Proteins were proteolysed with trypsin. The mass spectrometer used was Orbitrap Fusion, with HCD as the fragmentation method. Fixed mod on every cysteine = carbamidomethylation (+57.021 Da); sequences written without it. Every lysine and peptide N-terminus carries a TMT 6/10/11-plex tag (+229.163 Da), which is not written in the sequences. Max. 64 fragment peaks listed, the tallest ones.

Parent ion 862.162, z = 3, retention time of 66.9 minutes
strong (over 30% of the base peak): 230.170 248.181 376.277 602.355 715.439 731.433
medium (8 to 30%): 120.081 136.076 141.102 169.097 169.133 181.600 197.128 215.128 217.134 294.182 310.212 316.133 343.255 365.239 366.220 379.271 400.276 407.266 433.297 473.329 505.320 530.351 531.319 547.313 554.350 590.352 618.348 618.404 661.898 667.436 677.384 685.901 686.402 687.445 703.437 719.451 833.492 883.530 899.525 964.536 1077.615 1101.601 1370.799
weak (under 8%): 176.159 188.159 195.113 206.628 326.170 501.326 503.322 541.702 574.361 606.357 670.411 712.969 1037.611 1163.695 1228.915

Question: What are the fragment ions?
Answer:
y1: 376.277
y2: 505.320
y3: 618.404
y4: 719.451
y5: 833.492
y6: 964.536
y7: 1077.615
y10: 1370.799
y10++: 685.901
b1: 343.255
b2: 400.276
b3: 531.319
b4: 602.355
b5: 715.439
b7: 883.530
b9: 1101.601
y10-NH3++: 677.384
b9-CH4SO: 1037.611
a3: 503.322
a4: 574.361
a5: 687.445
PPV internal: 294.182
PVI internal: 310.212
PAM(+15.99) internal: 316.133
IPPV internal: 407.266
cleaved tag: 230.170
y10++ isotope: 686.402

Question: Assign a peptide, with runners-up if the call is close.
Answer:
1. IGMAIPAM(+15.99)AIPPVIMNTLEK | probable

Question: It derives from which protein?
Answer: Sideroflexin-3 (Sfxn3, Q9JHY2), residues 233 to 252.

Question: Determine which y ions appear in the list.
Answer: y1, y2, y3, y4, y5, y6, y7 and y10.

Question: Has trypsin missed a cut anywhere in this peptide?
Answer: None were missed.

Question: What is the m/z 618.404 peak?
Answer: That peak, m/z 618.404, is y3: the last 3 residues (LEK), charge 1+.